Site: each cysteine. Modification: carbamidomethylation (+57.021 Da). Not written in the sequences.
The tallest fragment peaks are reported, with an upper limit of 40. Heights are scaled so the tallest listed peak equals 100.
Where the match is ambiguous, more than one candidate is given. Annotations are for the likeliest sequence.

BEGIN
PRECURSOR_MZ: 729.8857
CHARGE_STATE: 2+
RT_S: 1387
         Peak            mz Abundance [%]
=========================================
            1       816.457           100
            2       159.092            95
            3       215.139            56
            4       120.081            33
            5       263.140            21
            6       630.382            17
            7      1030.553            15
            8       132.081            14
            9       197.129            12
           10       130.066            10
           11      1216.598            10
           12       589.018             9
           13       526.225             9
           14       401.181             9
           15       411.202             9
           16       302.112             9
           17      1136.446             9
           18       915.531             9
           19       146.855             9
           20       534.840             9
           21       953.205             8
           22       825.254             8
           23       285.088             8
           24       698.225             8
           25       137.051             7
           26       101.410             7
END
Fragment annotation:
159.09 → imm(W)
215.14 → a2
302.11 → internal WD
401.18 → internal WDV
411.20 → b3-H2O
526.23 → b4-H2O
630.38 → y5
816.46 → y6
915.53 → y7
1030.55 → y8
Suggested sequence: ELWDVWQELIK (0.90)
Calculated mass: 1457.7555 Da | Precursor mass error: +0.9 ppm | Explained intensity: 64% | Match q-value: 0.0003

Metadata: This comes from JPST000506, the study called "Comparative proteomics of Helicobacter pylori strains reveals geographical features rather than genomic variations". Recorded for this sample: organism: Helicobacter pylori. Peptides were produced with trypsin as the protease.